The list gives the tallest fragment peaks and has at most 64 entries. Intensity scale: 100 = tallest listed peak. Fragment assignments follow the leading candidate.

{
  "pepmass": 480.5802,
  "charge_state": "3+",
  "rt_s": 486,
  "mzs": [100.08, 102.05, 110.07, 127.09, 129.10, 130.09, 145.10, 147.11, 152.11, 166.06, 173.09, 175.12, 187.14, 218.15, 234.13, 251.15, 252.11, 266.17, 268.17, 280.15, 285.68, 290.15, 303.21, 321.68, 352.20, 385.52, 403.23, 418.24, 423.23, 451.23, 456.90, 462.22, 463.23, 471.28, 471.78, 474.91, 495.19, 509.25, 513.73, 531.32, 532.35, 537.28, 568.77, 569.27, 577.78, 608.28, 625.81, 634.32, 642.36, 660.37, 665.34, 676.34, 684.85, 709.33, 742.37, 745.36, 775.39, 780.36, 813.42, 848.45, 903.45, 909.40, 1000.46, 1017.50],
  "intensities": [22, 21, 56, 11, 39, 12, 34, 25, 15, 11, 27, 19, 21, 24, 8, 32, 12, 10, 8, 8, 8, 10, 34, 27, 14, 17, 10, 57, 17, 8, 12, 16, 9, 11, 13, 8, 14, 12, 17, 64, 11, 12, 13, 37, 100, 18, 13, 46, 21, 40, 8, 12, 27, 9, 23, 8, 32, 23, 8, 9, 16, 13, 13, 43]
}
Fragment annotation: 147.11 is y1 | 303.21 is y2 | 152.11 is y2^2 | 418.24 is y3 | 531.32 is y4 | 266.17 is y4^2 | 660.37 is y5 | 775.39 is y6 | 903.45 is y7 | 1017.50 is y8 | 509.25 is y8^2 | 577.78 is y9^2 | 385.52 is y9^3 | 634.32 is y10^2 | 684.85 is y11^2 | 456.90 is y11^3 | 173.09 is b2 | 537.28 is b5 | 665.34 is b6 | 780.36 is b7 | 909.40 is b8 | 129.10 is y1-18 | 130.09 is y1-17 | 642.36 is y5-18 | 321.68 is y5-18^2 | 1000.46 is y8-17 | 568.77 is y9-18^2 | 625.81 is y10-17^2 | 676.34 is y11-17^2 | 268.17 is b3-18 | 145.10 is a2 | 251.15 is internal LH | 252.11 is internal HN | 352.20 is internal TLH | 102.05 is E immonium | 110.07 is H immonium
Peptide: ATLHNQDEIDRK, near certain
Mods: none; Precursor error: +1.6 ppm; Share of listed intensity explained: 71%; Cleavages seen: 11 of 11; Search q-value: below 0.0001; From protein: DNA ligase (ligA, B2UL69); Protein positions: 401-412; Neutral mass: 1438.719 Da

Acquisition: Organism(s): Akkermansia muciniphila ATCC BAA-835. Recorded for this sample: strain: MucT (ATCC BAA-835); material: cells; medium: basal medium; treatment: vehicle control; time: 21 h. The proteins were cleaved with trypsin. MS/MS on Orbitrap Exploris 480, fragmentation by HCD.